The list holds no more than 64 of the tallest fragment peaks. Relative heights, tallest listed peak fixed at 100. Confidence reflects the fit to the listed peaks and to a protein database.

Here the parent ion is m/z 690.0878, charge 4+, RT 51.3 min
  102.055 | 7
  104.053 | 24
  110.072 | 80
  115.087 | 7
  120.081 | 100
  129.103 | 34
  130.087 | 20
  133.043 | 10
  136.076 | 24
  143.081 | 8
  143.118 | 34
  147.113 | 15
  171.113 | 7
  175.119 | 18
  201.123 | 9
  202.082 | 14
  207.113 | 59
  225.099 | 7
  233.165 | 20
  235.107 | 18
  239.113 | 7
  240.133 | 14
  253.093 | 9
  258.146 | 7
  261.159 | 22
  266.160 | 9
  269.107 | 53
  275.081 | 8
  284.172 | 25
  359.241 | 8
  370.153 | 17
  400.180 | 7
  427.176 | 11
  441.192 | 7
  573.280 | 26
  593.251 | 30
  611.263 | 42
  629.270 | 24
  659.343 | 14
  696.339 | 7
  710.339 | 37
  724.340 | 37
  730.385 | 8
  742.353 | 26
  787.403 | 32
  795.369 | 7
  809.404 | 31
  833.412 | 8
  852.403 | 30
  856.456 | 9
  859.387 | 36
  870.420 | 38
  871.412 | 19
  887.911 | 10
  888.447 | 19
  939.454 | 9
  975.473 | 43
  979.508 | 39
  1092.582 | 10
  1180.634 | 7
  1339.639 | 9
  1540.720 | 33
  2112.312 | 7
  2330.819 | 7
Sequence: MHTASTIAGISFSNC[+57.0215]SLGIVHSMAHK - 99%
Modifications: carbamidomethylation on C15
Chemical formula: C117H189N35O36S3
Monoisotopic mass: 2756.3197 Da
Error: +0.9 ppm
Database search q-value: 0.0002
From protein: Iron-containing alcohol dehydrogenase (TPE_0336, S5ZJU8)
Location: 242-267
Residues the ladder does not order: M1-H2, S5-T6, A8-G9, S11-F12, S13-N14, C15-S16, G18-I19, S22-A24
Labelled peaks:
  104.053 immonium M
  110.072 immonium H
  120.081 immonium F
  129.103 y1-H2O+
  130.087 y1-NH3+
  133.043 immonium C(cam)
  143.118 int(GI-CO)
  147.113 y1+
  171.113 int(GI)
  201.123 int(IS)
  202.082 int(SN)
  207.113 int(SF-CO)
  225.099 int(HS)
  235.107 int(SF)
  239.113 int(HT)
  240.133 int(GIS-H2O)
  258.146 int(GIS)
  266.160 y2-H2O+
  269.107 b2+
  275.081 int(NC[+57.0215])
  284.172 y2+
  370.153 b3+
  427.176 int(HSMA)
  441.192 b4+
  573.280 y5+
  611.263 b6-H2O+
  629.270 b6+
  710.339 y6+
  724.340 b7-H2O+
  742.353 b7+
  795.369 b8-H2O+
  809.404 y7+
  852.403 b9-H2O+
  870.420 b9+
  887.911 y16++
  979.508 y9+
  1092.582 y10+
  1339.639 y12+
  1540.720 y14+
Likely interfering peptide: AAEQVTFNMVSTGAANDLAR (3+, m/z 689.34): b2+ 143.081, y1+ 175.119, y3+ 359.241, b4+ 400.180, y6+ 659.343, y7+ 730.385, y8+ 787.403, y9+ 888.447

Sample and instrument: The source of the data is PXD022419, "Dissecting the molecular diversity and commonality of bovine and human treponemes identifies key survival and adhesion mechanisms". The protease used was trypsin. MS used: Q Exactive.